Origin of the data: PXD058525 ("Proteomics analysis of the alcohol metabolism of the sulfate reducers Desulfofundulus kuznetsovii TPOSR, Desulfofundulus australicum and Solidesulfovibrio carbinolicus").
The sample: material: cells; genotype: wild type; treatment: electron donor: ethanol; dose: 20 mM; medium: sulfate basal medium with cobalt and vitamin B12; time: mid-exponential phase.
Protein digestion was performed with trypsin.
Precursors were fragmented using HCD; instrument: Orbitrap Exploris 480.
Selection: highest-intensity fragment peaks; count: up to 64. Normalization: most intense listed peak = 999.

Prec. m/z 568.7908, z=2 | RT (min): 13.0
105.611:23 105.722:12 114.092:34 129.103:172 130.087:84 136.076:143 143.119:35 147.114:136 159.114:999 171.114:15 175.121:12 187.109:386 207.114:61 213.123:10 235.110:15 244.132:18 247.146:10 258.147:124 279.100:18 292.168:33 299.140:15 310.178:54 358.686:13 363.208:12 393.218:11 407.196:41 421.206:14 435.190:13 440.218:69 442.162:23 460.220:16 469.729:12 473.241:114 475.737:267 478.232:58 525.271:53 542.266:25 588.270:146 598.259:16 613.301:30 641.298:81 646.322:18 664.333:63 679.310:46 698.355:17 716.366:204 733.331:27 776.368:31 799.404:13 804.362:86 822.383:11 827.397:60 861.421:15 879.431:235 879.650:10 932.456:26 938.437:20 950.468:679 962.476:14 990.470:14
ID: SVAYKDYYK
Reliability: 0.99
Alternatives: none close
Modifications: none | Molecular formula: C54H77N11O16 | Monoisotopic mass: 1135.5550 Da | Share of listed intensity explained: 89% | Backbone bonds with an ion: 8 of 8 | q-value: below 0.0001 | Protein match: Molecular chaperone DnaJ (C3Y92_06820, A0A4V0YQN9) | Position in protein: 2-10 | Observed mass: 1135.567 Da | Residues the ladder does not order: none
Ions assigned: 129.103 -> y1-H2O; 130.087 -> y1-NH3; 136.076 -> immonium Y; 143.119 -> int. VA-CO; 147.114 -> y1; 159.114 -> a2; 171.114 -> int. VA; 187.109 -> b2; 207.114 -> int. AY-CO; 235.110 -> int. AY; 244.132 -> int. KD; 258.147 -> b3; 279.100 -> int. DY; 292.168 -> y2-H2O; 310.178 -> y2; 358.686 -> y5^2; 363.208 -> int. AYK; 393.218 -> a4; 407.196 -> int. YKD; 421.206 -> b4; 440.218 -> y6^2; 442.162 -> int. DYY; 473.241 -> y3; 475.737 -> y7^2; 478.232 -> int. AYKD; 525.271 -> y8^2; 588.270 -> y4; 646.322 -> b6-H2O; 664.333 -> b6; 698.355 -> y5-H2O; 716.366 -> y5; 799.404 -> a7; 827.397 -> b7; 861.421 -> y6-H2O; 879.431 -> y6; 932.456 -> y7-H2O; 950.468 -> y7; 990.470 -> b8